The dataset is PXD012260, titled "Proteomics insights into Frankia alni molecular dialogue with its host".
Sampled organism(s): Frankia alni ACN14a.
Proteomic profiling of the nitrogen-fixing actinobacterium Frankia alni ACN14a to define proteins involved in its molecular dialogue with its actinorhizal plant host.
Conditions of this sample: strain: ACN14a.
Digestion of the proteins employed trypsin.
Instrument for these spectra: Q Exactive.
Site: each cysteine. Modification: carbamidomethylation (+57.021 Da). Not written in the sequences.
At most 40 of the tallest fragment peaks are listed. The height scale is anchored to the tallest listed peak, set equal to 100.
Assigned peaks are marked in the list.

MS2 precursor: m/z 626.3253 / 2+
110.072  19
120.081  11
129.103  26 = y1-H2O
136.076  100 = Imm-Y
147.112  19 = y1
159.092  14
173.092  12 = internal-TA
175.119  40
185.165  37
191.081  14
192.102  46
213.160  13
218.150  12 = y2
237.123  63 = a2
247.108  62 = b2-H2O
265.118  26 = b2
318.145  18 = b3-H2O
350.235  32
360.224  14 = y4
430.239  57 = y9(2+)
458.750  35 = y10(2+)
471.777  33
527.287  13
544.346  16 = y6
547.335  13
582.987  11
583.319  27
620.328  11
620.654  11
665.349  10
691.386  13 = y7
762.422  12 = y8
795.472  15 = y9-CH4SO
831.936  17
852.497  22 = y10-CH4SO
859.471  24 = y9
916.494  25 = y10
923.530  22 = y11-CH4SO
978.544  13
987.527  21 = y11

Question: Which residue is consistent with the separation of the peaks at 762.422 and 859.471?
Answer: gap=97.049; residue=proline (P); residue mass=97.053

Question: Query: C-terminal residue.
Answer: Lysine (K).

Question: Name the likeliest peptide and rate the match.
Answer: YTAGPAM[Oxidation]ALAAAK [0.99]

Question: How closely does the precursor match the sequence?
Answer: The computed m/z is 626.3237; the error is therefore +2.5 ppm.

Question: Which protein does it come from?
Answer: enoyl-CoA hydratase (echA, Q0RDG2), residues 195 to 207.

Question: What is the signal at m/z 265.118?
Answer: The peak at m/z 265.118 is b2: the first 2 residues (YT), charge 1+.

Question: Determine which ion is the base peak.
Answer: m/z 136.076 is due to Imm-Y, that is, the immonium ion of tyrosine.